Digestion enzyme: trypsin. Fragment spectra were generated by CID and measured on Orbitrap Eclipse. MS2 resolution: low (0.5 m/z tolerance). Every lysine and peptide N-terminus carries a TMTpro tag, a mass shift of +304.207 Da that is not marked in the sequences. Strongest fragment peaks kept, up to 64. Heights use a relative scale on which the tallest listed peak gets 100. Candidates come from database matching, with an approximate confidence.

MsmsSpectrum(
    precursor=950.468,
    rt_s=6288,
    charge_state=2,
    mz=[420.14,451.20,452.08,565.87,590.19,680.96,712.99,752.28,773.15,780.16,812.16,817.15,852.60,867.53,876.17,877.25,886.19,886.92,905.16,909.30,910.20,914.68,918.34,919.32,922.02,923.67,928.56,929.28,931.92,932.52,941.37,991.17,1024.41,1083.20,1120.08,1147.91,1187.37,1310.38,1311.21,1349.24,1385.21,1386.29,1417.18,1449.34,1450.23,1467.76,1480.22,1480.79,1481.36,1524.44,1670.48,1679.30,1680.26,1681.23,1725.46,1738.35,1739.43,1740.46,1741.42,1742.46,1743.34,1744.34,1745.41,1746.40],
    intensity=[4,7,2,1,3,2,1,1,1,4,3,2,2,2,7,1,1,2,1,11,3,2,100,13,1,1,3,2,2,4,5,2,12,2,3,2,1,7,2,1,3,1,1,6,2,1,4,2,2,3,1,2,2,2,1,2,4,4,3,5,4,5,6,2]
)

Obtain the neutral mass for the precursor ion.
The calculation (m/z − 1.00728) × 2 returns 1898.921 Da.

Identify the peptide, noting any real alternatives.
* DFNVEDYM[+15.9949]DK - 99%

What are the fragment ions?
1024.41: b_6+, 909.30: b_5+, 876.17: y_4+, 451.20: y_1+, 1449.34: b_9+, 941.37: precursor-H2O++, 420.14: b_1+, 780.16: b_4+, 910.20: b_5+ iso1, 991.17: y_5+, 1450.23: b_9+ iso1, 452.08: y_1+ iso1, 877.25: y_4+ iso1

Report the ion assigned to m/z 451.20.
The ion y_1+ accounts for m/z 451.20: the last residue (K), charge 1+.